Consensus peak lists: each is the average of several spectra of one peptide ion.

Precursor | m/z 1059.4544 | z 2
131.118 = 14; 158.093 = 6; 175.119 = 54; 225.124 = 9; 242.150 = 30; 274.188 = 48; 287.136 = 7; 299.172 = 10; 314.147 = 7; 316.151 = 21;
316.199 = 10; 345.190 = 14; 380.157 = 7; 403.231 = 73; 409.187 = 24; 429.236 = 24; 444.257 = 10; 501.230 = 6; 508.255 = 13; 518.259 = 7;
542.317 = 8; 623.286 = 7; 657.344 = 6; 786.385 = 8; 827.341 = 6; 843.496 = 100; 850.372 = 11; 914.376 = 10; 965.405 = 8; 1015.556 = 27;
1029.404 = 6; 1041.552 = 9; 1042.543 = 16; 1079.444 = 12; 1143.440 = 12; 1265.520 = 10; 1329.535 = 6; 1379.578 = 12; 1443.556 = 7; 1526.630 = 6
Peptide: LQGQTFNWNDSGM(+15.99)DVSM(+15.99)R
Conf.: 99%
Bond coverage: 12 of 17
Peak labels: y1-NH3 158.093, y1 175.119, b2-NH3 225.124, b2 242.150, internal GQT 287.136, b3 299.172, internal QGQ 314.147, y3-CH4SO 345.190, y3 409.187, y4-CH4SO 444.257, y4 508.255, y5 623.286, b6-H2O 657.344, y7 827.341, y8-CH4SO 850.372, y8 914.376, y9-CH4SO 965.405, y9 1029.404, y10-CH4SO 1079.444, y10 1143.440, y11-CH4SO 1265.520, y11 1329.535, y12-CH4SO 1379.578, y12 1443.556, y13-CH4SO 1526.630

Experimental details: The sample derives from Escherichia coli. The fragments were produced by HCD.